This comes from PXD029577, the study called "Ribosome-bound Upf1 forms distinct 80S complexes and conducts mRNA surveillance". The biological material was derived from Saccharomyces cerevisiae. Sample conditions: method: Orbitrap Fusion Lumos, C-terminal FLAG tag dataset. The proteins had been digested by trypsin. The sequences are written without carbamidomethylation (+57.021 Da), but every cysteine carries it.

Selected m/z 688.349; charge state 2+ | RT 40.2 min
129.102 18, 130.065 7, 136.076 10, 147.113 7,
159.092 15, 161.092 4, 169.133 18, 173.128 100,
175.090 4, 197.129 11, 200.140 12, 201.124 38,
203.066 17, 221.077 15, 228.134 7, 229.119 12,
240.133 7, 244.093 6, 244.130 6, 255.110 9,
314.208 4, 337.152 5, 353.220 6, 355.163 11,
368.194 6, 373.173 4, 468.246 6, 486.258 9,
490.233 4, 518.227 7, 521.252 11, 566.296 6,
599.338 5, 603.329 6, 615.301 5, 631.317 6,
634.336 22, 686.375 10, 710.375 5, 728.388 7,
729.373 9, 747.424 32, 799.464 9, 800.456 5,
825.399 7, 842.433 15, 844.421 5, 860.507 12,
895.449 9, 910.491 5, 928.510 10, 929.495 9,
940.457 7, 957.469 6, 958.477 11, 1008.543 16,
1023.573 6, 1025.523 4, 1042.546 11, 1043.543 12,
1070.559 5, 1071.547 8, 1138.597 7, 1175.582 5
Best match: SIIDKELENIDS (confident, 99%)
Formula: C58H98N14O24
Calculated monoisotopic mass: 1374.6878 Da
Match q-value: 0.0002
From protein: Suppressor of glycerol defect protein 1 (SGD1, Q06132)
Position in protein: 888-899
Neutral mass: 1374.683 Da
Order taken from the database: S1-I2, D4-E6, D11-S12
Peak annotations: a2 = 173.128 | b2 = 201.124 | y2-H2O = 203.066 | y2 = 221.077 | b3 = 314.208 | internal DKE-H2O = 355.163 | internal DKE = 373.173 | internal IDKE = 486.258 | b6 = 686.375 | b7 = 799.464 | b8-H2O = 910.491 | b8 = 928.510 | b9-NH3 = 1025.523 | b9 = 1042.546 | b9 M+1 = 1043.543 | b10-NH3 = 1138.597 | y10 = 1175.582